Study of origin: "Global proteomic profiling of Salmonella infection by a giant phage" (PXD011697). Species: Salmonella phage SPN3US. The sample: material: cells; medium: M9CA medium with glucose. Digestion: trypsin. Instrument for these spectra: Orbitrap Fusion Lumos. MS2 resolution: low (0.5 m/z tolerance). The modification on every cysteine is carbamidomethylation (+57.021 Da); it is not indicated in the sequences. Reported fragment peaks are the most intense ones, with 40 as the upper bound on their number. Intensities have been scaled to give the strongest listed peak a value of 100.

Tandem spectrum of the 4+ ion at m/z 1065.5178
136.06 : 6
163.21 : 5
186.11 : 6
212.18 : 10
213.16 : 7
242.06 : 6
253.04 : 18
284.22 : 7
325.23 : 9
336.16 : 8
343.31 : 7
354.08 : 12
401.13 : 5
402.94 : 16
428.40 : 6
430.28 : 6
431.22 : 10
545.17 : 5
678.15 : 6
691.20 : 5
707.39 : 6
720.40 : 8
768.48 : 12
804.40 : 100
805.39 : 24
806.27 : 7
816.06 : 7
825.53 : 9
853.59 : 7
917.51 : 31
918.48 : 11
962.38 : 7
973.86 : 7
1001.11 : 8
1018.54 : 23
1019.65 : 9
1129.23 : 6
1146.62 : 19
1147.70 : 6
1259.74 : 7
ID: no peptide assigned